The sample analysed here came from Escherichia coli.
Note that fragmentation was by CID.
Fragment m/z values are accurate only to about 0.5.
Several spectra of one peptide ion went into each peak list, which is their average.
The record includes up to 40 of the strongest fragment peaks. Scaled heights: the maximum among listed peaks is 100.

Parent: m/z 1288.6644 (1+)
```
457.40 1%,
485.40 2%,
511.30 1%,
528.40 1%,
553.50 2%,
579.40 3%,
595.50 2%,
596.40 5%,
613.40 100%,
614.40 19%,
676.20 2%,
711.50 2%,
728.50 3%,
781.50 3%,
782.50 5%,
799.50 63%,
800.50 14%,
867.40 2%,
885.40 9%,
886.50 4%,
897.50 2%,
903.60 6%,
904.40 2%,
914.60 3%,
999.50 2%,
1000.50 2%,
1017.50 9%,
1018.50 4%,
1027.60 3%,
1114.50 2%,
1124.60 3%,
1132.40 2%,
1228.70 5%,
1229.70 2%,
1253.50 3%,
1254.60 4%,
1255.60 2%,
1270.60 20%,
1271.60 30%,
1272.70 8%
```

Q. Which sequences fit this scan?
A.
  FNIDADKVNPR, probability 99%

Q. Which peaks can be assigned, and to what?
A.
y5	613.40
y5 M+1	614.40
y6	728.50
y7	799.50
y7 M+1	800.50
b8-H2O	885.40
b8-H2O M+1	886.50
b9	1017.50
b9 M+1	1018.50
y9	1027.60
prec-H2O	1270.60

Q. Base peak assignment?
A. At m/z 613.40: y5, corresponding to the last 5 residues (KVNPR), charge 1+.